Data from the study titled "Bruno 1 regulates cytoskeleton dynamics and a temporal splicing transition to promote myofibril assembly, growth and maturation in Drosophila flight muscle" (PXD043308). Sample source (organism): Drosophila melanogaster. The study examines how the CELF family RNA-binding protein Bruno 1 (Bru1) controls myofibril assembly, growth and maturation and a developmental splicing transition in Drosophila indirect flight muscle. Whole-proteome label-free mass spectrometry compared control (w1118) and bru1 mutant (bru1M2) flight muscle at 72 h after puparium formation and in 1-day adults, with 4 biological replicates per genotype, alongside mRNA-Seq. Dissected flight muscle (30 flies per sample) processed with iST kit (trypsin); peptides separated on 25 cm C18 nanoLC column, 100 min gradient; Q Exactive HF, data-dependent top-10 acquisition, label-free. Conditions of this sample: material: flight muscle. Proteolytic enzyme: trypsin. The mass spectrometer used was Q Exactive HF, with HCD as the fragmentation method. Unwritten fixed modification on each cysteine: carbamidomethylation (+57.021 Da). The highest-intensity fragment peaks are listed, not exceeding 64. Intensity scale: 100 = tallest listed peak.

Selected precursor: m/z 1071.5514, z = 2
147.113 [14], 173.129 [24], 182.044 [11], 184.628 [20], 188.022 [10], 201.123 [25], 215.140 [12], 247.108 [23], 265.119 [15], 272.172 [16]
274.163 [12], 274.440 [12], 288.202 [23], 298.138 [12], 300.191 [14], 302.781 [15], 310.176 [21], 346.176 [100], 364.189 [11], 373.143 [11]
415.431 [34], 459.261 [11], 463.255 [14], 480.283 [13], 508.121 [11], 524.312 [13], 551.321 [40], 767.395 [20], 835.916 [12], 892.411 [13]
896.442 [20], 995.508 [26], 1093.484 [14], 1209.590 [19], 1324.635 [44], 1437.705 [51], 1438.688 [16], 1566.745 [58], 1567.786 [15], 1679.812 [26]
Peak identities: 147.11 = y1 +K, 310.18 = y2 +Y, 480.28 = y4 +GL, 551.32 = y5 +A, 767.40 = y7 +TD, 896.44 = y8 +E, 995.51 = y9 +V, 1209.59 = y11 +DV, 1324.64 = y12 +D, 1437.71 = y13 +L, 1566.75 = y14 +E, 265.12 = b2 +YT, 364.19 = b3 +V, 463.26 = b4 +V, 247.11 = b2-H2O, 346.18 = b3-H2O, 173.13 = internal-TV-CO, 201.12 = internal-TV, 300.19 = internal-TVV
Candidates, best first:
1) YTVVLELDDVVETDAGLYK	0.99
Mods: none; Calculated mass: 2141.0780 Da; Error: +4.8 ppm; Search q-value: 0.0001; Precursor neutral mass: 2141.088 Da